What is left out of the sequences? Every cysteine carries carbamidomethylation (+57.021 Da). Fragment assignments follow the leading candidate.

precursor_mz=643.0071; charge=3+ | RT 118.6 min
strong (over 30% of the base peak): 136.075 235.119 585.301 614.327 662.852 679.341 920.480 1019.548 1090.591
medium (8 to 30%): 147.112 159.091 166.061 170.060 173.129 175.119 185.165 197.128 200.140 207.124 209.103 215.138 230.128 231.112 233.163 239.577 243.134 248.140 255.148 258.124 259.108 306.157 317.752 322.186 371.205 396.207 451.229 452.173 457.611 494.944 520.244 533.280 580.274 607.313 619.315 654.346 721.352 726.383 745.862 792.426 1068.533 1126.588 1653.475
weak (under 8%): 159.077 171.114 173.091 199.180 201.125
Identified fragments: 171.114 [int(AV)]; 175.119 [y1]; 207.124 [int(PH-CO)]; 209.103 [int(HA)]; 235.119 [int(PH)]; 248.140 [a2]; 258.124 [b2-H2O]; 259.108 [b2-NH3]; 306.157 [int(PHA)]; 322.186 [y2]; 371.205 [b3-H2O]; 451.229 [y3]; 533.280 [int(PHAVQ)]; 580.274 [y4]; 585.301 [b5-H2O]; 614.327 [y10^2]; 654.346 [y11-NH3^2]; 662.852 [y11^2]; 679.341 [y5]; 792.426 [y6]; 920.480 [y7]; 1019.548 [y8]; 1090.591 [y9]
Peptide: QFIVDPHAVQIVEEFR
Probability correct: 99%
Other contenders: nothing close
Elemental formula: C89H135N23O25 | Calculated mass: 1925.9999 Da | Intensity explained: 64% | Measured neutral mass: 1925.999 Da

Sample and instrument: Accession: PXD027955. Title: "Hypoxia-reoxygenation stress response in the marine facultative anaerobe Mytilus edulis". The biological source of the sample is Mytilus edulis. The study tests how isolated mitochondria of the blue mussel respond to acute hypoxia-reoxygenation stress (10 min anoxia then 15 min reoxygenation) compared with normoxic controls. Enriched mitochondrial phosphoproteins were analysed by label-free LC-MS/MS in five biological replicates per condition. The sample: material: digestive gland mitochondria; extract: phosphoprotein enrichment; treatment: normoxic control. The sample was digested using trypsin. Measurements were performed with Q Exactive as the instrument.